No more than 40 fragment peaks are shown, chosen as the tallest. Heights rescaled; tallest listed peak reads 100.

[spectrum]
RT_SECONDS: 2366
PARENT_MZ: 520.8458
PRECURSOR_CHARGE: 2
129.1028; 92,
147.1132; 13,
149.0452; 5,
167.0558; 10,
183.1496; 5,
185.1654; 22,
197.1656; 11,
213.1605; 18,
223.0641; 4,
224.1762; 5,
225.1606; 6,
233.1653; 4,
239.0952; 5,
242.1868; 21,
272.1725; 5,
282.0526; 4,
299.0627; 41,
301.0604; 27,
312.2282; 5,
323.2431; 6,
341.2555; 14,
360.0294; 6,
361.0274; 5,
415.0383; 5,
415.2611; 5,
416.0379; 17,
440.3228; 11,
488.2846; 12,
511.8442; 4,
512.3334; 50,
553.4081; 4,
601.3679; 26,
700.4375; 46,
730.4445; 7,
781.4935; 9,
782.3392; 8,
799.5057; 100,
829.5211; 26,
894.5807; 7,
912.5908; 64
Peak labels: y1 +K = 147.11; y4 +NNL = 488.28; y5 +L = 601.37; y6 +V = 700.44; y7 +V = 799.51; y8 +L = 912.59; b2 +KL = 242.19; b3 +V = 341.26; b4 +V = 440.32; b5 +L = 553.41; b7 +NN = 781.49; b8 +L = 894.58; y1-H2O = 129.10; b2-H2O = 224.18; b2-NH3 = 225.16; b3-H2O = 323.24; parent-H2O^2 = 511.84; parent-NH3^2 = 512.33; internal-LV-CO = 185.17; internal-LV = 213.16; internal-LVV = 312.23
Top hit: KLVVLNNLK - very strong
Formula: C48H89N13O12
Calculated mass: 1039.6754 Da
Precursor error: +1.6 ppm
Backbone bonds with an ion: 7 of 8
From protein: Volume-regulated anion channel subunit LRRC8B (LRRC8B, Q6P9F7)
Location: 574-582
Order not fixed by the main ion series: none

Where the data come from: The sample originates from Homo sapiens. Fragmentation used: HCD.